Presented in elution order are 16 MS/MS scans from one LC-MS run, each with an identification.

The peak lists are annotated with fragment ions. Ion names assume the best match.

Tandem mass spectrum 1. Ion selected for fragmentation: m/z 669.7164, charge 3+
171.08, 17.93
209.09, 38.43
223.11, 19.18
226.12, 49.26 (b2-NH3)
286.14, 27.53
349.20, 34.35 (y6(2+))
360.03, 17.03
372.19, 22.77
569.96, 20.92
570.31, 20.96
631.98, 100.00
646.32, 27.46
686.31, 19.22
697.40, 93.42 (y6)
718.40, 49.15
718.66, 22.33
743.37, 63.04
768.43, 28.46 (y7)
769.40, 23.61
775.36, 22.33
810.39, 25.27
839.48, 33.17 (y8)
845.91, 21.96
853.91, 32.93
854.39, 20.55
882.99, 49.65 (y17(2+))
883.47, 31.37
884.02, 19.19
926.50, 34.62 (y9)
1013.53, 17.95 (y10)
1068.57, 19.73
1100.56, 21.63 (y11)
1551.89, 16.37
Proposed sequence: NKPKKPLTSSSAAPQRPIS (fairly high)
Elemental formula: C87H151N27O27; Precursor mass error: +0.0 ppm; Backbone bonds with an ion: 7 of 18

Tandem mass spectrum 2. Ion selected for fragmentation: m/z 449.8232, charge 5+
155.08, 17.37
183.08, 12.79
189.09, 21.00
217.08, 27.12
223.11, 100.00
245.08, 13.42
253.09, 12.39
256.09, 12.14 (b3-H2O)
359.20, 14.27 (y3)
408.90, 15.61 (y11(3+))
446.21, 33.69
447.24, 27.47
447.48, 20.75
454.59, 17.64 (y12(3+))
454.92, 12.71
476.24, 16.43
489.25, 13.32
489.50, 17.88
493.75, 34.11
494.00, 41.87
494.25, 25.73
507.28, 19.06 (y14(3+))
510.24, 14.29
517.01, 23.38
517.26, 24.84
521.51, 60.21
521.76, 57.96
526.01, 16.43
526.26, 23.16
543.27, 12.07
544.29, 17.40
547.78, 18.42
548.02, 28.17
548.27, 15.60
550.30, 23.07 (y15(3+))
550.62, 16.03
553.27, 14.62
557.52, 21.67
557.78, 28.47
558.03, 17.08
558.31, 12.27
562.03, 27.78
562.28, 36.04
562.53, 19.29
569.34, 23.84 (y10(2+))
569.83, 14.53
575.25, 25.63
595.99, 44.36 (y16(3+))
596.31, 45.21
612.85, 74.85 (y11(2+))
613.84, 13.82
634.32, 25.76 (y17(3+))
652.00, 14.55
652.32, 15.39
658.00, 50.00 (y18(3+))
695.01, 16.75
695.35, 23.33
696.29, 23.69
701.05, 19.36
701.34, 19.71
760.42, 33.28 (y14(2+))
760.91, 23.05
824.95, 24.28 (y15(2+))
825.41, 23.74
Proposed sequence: GSEADHEGTHSTKRGHAKSRP (fairly high)
Elemental formula: C90H145N35O33; Precursor mass error: +2.3 ppm; Backbone bonds with an ion: 9 of 20

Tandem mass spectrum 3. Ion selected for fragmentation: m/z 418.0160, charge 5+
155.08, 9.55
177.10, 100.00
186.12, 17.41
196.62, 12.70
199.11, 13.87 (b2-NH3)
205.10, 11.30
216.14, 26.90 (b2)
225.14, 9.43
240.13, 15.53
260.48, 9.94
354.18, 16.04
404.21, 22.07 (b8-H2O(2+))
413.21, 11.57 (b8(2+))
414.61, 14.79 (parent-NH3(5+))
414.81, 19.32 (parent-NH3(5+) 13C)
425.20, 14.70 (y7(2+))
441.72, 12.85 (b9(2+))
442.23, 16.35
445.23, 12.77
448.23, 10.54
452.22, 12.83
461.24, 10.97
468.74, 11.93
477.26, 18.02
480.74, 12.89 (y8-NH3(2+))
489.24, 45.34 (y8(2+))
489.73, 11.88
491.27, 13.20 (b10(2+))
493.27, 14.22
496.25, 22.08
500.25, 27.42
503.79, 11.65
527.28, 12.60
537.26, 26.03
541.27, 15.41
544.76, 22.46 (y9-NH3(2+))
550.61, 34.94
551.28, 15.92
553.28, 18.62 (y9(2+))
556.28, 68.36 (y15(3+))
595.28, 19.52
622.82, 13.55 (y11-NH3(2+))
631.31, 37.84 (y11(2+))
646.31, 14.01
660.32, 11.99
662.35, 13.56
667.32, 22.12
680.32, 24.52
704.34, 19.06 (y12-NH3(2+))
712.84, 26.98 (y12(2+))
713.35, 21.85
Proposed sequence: SKGFGGKYGVQKDRMDKNA (fairly high)
Elemental formula: C89H144N28O28S; Precursor mass error: +0.5 ppm; Backbone bonds with an ion: 8 of 18

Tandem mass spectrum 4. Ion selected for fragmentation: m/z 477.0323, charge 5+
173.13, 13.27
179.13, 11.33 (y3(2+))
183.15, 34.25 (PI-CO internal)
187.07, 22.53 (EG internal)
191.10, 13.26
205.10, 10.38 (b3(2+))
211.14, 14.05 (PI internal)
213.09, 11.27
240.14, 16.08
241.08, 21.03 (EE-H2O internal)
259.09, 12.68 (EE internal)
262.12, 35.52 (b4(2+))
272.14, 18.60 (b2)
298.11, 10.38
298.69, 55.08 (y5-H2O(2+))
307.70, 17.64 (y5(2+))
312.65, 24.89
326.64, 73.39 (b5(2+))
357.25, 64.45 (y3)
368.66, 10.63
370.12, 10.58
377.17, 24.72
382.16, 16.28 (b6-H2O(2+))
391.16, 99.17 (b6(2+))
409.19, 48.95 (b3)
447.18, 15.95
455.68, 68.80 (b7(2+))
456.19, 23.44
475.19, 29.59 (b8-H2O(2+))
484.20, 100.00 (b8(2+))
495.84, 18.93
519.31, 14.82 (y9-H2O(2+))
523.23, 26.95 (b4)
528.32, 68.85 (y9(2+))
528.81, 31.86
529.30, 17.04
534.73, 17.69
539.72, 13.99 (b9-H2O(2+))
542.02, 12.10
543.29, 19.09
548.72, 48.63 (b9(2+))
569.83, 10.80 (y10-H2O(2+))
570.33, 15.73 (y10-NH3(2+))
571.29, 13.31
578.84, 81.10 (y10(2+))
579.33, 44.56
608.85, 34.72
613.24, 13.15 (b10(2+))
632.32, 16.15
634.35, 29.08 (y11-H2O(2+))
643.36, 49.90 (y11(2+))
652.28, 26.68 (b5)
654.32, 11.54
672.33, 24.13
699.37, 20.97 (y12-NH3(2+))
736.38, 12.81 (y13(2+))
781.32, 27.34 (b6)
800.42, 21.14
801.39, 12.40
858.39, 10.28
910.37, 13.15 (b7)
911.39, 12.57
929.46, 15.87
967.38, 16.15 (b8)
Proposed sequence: RDHNEEEGEETGLRDEKPIK (high)
Elemental formula: C97H157N31O39; Precursor mass error: -0.2 ppm; Backbone bonds with an ion: 12 of 19

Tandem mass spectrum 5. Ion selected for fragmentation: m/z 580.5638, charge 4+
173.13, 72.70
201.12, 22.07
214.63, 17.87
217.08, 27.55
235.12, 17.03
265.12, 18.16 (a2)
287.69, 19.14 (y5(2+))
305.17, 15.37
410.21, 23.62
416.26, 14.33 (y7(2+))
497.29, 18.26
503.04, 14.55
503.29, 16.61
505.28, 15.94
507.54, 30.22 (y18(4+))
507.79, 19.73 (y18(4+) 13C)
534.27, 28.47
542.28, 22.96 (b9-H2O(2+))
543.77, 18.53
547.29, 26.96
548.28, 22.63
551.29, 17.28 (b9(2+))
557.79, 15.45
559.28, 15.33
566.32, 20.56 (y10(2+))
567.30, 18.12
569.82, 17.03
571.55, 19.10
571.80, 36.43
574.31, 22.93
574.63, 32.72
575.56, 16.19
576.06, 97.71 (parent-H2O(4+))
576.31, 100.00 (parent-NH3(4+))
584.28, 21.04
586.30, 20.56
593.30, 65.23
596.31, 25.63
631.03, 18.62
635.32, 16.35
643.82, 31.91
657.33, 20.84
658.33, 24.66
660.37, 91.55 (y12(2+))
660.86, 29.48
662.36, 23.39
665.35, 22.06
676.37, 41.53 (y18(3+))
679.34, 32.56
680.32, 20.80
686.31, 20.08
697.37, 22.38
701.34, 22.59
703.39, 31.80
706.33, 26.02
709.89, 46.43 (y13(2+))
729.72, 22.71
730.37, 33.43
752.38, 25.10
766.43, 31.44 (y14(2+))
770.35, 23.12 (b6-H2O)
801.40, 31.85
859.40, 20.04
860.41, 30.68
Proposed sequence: EYHTEKLVTSKGDKELRTGK (fairly high)
Elemental formula: C100H167N29O34; Precursor mass error: +1.3 ppm; Backbone bonds with an ion: 8 of 19

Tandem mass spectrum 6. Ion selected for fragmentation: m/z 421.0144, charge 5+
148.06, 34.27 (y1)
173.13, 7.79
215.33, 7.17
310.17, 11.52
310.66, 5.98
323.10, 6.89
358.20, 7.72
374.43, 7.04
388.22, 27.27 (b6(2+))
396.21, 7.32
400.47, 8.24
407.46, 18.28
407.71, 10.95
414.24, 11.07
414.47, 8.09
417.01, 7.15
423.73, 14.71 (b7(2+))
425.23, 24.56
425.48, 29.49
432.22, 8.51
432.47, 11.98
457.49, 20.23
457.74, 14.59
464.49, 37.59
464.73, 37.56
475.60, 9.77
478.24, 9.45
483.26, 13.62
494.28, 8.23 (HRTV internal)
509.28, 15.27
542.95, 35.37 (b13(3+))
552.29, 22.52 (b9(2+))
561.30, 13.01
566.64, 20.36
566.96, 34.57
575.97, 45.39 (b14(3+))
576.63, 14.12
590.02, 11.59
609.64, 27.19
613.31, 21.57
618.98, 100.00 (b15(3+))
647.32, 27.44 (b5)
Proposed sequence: [-17.0265]-QERLHKAQEEHRTVEVE (high)
Elemental formula: C88H141N29O31; Precursor mass error: +0.4 ppm; Backbone bonds with an ion: 8 of 16

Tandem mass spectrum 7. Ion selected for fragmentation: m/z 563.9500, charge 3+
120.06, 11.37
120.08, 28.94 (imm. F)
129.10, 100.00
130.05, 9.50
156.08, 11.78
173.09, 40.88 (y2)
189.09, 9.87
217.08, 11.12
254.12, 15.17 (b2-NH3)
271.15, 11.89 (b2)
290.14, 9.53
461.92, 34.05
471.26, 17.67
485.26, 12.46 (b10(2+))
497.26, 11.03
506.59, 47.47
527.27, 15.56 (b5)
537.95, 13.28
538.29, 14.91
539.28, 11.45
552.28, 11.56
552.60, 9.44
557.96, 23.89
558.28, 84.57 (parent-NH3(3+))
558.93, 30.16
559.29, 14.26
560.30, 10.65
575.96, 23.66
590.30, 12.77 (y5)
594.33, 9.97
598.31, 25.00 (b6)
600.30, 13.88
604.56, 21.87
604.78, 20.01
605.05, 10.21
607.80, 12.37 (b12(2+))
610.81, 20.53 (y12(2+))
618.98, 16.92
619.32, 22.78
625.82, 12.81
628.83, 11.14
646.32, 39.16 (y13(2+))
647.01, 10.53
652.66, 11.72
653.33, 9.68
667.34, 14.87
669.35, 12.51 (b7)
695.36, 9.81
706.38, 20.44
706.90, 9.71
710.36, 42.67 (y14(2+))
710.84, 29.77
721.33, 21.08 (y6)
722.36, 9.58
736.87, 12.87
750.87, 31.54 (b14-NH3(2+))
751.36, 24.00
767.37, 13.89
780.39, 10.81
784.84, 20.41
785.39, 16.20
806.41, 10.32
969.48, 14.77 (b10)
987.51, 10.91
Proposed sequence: NRQAGAAGSRMNFRPG (high)
Elemental formula: C68H112N28O21S; Precursor mass error: +0.2 ppm; Backbone bonds with an ion: 10 of 15

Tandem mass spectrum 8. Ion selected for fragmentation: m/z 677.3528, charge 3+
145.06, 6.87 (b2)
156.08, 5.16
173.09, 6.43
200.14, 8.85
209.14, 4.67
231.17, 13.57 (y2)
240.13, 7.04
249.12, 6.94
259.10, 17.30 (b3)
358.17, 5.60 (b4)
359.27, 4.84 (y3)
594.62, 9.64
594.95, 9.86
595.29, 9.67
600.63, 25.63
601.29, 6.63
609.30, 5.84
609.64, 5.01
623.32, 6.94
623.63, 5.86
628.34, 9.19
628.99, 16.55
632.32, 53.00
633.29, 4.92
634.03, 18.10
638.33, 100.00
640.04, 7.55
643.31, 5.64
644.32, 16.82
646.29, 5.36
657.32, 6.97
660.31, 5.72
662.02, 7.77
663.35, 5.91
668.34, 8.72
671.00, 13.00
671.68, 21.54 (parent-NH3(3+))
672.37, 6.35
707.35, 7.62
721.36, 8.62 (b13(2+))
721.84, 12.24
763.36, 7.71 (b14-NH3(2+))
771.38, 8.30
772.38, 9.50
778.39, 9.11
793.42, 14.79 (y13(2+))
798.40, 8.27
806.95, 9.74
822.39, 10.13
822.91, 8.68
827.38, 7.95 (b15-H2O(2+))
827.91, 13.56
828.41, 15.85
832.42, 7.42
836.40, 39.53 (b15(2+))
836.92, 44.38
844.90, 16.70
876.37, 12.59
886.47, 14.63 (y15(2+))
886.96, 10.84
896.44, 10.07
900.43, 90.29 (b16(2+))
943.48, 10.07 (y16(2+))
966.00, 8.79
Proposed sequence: SGNVSPGTRREYHTEKLV (fairly high)
Elemental formula: C86H140N28O29; Precursor mass error: +1.2 ppm; Backbone bonds with an ion: 7 of 17

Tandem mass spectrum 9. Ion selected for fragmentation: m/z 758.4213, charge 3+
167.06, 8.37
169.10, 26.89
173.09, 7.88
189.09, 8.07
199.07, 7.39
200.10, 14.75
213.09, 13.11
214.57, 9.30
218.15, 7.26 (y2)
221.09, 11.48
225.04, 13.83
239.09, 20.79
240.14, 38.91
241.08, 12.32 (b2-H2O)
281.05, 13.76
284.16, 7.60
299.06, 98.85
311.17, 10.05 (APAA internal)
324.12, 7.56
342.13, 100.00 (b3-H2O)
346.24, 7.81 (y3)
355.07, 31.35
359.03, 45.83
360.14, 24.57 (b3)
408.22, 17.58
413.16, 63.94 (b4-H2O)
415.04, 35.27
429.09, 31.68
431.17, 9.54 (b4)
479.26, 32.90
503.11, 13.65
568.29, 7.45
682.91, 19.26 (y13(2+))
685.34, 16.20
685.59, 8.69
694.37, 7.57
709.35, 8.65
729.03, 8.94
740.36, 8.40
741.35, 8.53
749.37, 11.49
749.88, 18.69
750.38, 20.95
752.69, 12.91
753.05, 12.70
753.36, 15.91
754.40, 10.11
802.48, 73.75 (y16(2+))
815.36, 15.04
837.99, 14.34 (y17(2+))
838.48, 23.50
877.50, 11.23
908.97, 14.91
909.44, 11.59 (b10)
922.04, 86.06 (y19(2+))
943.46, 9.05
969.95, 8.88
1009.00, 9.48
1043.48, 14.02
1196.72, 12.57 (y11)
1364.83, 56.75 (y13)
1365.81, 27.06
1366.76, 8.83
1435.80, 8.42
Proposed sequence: [+42.0106]-SETAPAAPAAPAPAEKTPVKKKA (fairly high)
Elemental formula: C101H169N27O32; Precursor mass error: -0.3 ppm; Backbone bonds with an ion: 8 of 22

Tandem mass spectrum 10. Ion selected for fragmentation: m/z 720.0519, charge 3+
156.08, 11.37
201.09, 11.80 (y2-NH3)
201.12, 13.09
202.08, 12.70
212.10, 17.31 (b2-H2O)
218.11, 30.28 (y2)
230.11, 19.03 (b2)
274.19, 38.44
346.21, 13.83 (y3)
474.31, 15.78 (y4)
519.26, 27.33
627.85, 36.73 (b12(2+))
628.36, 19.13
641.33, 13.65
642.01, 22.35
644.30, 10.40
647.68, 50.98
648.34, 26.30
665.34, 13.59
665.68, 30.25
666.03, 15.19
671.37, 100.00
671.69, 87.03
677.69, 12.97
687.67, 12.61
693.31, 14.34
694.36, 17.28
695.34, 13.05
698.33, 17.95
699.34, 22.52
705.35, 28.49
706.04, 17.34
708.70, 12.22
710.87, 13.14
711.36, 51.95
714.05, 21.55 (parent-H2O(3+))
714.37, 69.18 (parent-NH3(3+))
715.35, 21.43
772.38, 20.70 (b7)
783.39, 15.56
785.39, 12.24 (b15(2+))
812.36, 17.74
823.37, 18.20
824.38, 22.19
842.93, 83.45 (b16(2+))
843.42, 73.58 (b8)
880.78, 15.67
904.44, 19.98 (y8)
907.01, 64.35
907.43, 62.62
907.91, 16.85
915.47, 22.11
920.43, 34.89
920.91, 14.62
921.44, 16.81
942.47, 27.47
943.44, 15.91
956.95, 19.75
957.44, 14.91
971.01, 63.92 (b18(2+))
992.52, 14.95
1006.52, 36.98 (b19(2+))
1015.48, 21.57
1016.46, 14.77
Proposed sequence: TQATVRDAVVGRPSMDKKAQ (fairly high)
Elemental formula: C89H156N30O30S; Precursor mass error: +0.7 ppm; Backbone bonds with an ion: 9 of 19

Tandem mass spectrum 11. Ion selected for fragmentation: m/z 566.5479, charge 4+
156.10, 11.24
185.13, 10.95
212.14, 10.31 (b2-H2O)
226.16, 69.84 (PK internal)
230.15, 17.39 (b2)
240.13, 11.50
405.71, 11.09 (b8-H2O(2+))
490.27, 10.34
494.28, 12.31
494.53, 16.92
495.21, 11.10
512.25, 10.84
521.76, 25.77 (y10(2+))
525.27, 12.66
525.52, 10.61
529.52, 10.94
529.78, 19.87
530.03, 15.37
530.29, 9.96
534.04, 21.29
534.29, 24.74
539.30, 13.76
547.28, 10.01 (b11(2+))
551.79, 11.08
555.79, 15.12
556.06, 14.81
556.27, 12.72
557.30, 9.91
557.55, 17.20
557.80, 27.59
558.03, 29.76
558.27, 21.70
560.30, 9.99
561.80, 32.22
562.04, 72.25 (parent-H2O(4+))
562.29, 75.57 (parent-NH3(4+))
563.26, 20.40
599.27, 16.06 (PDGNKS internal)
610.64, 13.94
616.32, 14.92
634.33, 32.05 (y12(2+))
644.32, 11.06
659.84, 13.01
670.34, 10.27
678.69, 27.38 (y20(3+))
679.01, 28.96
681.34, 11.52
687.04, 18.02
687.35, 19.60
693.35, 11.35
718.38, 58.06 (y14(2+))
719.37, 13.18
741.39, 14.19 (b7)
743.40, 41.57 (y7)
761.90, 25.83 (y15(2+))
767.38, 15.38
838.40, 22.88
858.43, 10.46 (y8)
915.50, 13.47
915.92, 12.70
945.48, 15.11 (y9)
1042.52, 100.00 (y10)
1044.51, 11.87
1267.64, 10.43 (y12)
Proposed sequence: KTPDGNKSPAPKPSDLRPGDVS (fairly high)
Elemental formula: C96H159N29O34; Precursor mass error: +0.9 ppm; Backbone bonds with an ion: 9 of 21

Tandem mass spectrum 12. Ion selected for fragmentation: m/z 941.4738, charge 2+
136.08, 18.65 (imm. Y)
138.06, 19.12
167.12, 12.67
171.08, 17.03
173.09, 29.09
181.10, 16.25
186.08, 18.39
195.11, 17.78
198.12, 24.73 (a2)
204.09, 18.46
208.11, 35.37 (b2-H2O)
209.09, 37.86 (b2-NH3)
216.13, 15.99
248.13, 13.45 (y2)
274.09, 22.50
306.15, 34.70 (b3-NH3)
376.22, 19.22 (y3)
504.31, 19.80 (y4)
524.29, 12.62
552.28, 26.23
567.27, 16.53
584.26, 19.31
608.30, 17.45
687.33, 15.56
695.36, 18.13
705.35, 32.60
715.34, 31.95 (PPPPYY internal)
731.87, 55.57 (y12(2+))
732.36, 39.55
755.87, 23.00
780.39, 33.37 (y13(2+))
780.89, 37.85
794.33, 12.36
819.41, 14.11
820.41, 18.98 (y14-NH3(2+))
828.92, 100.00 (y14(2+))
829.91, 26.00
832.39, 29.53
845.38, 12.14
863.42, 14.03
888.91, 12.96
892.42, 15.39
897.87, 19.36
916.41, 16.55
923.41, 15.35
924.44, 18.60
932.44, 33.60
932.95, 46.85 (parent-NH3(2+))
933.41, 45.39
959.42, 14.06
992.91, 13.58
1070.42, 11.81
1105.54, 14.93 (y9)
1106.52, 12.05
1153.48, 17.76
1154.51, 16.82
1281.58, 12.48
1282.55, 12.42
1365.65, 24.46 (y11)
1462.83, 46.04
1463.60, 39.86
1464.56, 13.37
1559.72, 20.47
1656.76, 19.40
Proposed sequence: QPPPPPYYPPEDKKTQ (high)
Elemental formula: C88H128N20O26; Precursor mass error: +1.2 ppm; Backbone bonds with an ion: 8 of 15

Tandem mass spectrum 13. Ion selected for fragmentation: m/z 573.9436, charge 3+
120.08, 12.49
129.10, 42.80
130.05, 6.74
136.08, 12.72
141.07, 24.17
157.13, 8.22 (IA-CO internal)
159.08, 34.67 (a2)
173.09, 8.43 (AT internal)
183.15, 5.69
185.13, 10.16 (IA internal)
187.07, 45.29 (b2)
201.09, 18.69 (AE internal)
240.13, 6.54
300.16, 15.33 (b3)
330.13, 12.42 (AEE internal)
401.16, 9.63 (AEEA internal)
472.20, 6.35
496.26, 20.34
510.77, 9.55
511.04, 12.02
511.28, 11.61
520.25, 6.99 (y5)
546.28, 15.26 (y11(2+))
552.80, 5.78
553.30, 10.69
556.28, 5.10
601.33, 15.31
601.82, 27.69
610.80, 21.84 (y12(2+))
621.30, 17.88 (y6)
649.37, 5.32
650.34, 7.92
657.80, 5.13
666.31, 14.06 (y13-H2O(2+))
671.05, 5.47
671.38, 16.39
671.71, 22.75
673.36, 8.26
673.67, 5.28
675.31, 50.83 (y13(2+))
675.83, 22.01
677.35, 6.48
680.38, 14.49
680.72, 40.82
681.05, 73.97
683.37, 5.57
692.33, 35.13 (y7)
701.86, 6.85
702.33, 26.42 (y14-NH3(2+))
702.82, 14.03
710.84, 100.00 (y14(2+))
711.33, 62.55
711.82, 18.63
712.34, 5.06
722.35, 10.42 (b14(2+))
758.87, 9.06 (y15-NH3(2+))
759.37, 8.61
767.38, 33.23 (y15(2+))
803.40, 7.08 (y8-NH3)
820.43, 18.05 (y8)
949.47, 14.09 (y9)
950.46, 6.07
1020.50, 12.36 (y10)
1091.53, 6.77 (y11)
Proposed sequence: GEIAEEAAEKATSRGSN (high)
Elemental formula: C68H114N22O30; Precursor mass error: +1.1 ppm; Backbone bonds with an ion: 12 of 16

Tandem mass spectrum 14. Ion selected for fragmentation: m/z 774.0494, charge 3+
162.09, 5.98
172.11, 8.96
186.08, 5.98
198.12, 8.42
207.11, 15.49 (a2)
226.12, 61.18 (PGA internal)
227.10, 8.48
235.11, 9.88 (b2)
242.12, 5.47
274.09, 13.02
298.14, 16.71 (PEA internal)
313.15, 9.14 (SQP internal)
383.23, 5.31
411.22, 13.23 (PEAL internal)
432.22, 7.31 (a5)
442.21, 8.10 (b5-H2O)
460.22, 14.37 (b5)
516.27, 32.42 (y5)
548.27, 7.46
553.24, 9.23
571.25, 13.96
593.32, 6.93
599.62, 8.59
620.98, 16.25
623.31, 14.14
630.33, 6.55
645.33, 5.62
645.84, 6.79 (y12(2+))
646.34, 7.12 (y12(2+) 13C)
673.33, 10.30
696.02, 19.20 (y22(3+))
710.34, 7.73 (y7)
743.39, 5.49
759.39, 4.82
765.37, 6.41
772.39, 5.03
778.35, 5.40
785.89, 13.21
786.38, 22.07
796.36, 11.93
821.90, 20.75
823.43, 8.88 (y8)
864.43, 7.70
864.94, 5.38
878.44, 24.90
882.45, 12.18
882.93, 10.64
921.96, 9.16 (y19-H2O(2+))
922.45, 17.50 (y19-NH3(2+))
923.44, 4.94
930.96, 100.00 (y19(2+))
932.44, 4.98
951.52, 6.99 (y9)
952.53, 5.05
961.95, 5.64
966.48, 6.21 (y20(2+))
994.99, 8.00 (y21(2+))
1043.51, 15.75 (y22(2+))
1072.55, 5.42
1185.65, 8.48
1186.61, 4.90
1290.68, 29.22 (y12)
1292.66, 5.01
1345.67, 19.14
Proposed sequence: FSPGAPGGSGSQPNQKLGHPEALS (fairly high)
Elemental formula: C100H154N30O34; Precursor mass error: +0.9 ppm; Backbone bonds with an ion: 9 of 23

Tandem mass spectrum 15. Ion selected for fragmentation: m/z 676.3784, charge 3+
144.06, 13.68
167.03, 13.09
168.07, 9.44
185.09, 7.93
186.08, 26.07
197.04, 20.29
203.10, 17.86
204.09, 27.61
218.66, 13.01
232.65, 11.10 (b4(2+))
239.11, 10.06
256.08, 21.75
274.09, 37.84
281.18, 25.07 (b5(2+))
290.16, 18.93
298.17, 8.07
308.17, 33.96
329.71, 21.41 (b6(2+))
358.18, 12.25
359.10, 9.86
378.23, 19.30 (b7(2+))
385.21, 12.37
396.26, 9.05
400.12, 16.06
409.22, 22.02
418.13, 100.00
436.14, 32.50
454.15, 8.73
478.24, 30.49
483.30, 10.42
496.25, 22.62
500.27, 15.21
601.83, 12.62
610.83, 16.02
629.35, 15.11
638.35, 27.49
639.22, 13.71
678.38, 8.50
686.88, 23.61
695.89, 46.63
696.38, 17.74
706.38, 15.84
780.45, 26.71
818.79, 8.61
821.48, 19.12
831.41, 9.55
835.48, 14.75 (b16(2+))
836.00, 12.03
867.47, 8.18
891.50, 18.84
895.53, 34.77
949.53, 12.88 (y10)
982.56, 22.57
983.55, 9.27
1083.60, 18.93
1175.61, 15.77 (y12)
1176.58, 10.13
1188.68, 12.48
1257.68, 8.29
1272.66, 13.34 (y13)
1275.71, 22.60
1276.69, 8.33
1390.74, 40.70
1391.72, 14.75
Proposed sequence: LRPPPPPPPEPARPAVPGGQ (fairly high)
Elemental formula: C93H147N27O24; Precursor mass error: +1.1 ppm; Backbone bonds with an ion: 7 of 19

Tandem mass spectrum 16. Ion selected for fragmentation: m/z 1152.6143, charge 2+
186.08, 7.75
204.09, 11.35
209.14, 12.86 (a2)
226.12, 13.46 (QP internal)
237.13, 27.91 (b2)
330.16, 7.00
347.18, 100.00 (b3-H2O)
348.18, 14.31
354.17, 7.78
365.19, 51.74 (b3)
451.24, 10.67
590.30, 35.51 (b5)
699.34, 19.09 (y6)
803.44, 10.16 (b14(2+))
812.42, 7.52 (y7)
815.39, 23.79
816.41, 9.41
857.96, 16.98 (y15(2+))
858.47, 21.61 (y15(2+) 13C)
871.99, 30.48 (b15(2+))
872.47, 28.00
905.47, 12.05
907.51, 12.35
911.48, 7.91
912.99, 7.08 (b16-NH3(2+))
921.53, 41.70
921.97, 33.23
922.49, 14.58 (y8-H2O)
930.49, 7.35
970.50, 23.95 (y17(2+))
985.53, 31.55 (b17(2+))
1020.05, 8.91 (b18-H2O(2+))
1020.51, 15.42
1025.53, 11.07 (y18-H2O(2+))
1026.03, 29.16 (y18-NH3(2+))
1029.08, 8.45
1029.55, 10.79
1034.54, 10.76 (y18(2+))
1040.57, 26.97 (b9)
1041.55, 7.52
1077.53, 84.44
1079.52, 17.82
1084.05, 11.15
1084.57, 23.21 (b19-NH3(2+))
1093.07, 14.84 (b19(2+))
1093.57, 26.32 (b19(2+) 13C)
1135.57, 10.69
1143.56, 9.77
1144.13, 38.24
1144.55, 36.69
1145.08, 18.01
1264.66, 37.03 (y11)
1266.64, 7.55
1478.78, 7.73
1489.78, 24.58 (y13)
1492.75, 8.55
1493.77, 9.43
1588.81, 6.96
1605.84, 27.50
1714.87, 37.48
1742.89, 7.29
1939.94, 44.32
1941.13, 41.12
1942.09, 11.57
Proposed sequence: HVQPQPQPKPQVQLHVQSQT (high)
Elemental formula: C101H162N32O30; Precursor mass error: +0.3 ppm; Backbone bonds with an ion: 10 of 19

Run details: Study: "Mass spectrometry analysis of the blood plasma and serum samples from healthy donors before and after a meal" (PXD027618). Species sampled: Homo sapiens. Serum mixed with guanidine hydrochloride; peptides separated from proteins by 10 kDa ultrafiltration; desalted on C18 SPE; nano-LC-MS/MS on Q Exactive HF, label-free. Experimental condition: material: blood serum; clinical group: healthy; extract: endogenous peptides (below 10 kDa ultrafiltrate, C18 desalted). Keep in mind that nobody digested this sample with a protease before measuring it. Analysis was carried out on Q Exactive HF.